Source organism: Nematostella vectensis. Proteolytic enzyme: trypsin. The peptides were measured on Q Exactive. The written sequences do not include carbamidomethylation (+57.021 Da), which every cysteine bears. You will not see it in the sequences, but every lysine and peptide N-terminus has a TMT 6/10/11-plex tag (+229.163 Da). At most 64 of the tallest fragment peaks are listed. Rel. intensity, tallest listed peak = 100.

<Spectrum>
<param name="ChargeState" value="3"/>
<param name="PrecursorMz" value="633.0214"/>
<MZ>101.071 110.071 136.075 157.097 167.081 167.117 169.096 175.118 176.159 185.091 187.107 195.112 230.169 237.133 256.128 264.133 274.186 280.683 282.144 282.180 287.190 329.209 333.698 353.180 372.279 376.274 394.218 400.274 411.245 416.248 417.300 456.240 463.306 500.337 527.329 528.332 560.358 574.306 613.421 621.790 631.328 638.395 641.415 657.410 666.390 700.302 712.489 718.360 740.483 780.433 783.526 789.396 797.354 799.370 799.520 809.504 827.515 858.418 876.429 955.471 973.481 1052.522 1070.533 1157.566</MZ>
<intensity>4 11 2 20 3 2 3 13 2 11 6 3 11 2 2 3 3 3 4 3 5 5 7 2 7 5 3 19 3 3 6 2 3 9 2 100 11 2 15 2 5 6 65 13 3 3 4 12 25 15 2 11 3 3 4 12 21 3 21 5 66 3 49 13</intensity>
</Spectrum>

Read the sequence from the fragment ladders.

The 3+ precursor ion, m/z 633.0214, has neutral mass 1896.042 Da.

Reading the y ions from the C-terminus, with water plus a proton (19.018) as the start:
y1 175.118: +156.100 = R
y2 274.186: +99.068 = V
y3 411.245: +137.059 = H
y4 574.306: +163.061 = Y
y5 631.328: +57.022 = G
y6 718.360: +87.032 = S
y7 789.396: +71.036 = A
y8 876.429: +87.033 = S
y9 973.481: +97.052 = P
y10 1070.533: +97.052 = P
y11 1157.566: +87.033 = S
Delta (MH+ - last y): 739.48 = a gap of unknown composition

Stepping through the b ions from the N-terminus, beginning from a proton (1.007):
b1 287.190: +286.183 = G with the terminal +229.16
b2 400.274: +113.084 = L/I
b3 528.332: +128.058 = Q
b4 641.415: +113.083 = L/I
b5 740.483: +99.068 = V
b6 827.515: +87.032 = S

Answer: the peptide is GIQIVSPPSASGYHVR, with calculated mass 1896.042 Da. The masses do not tell L from I, so that choice is not read from the ladders.

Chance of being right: 0.99
Fragment matches: 175.118 (y1), 274.186 (y2), 411.245 (y3), 574.306 (y4), 631.328 (y5), 718.360 (y6), 789.396 (y7), 876.429 (y8), 973.481 (y9), 1070.533 (y10), 1157.566 (y11), 287.190 (b1), 400.274 (b2), 528.332 (b3), 641.415 (b4), 740.483 (b5), 827.515 (b6), 394.218 (y3-NH3), 858.418 (y8-H2O), 955.471 (y9-H2O), 1052.522 (y10-H2O), 809.504 (b6-H2O), 372.279 (a2), 500.337 (a3), 613.421 (a4), 712.489 (a5), 799.520 (a6), 157.097 (internal SP-CO), 167.081 (internal SP-H2O), 167.117 (internal PP-CO), 169.096 (internal VS-H2O), 185.091 (internal SP), 187.107 (internal VS), 195.112 (internal PP), 237.133 (internal HV), 256.128 (internal PSA), 264.133 (internal SPP-H2O), 282.144 (internal SPP), 353.180 (internal PPSA), 101.071 (Q immonium), 110.071 (H immonium), 136.075 (Y immonium), 230.169 (intact tag)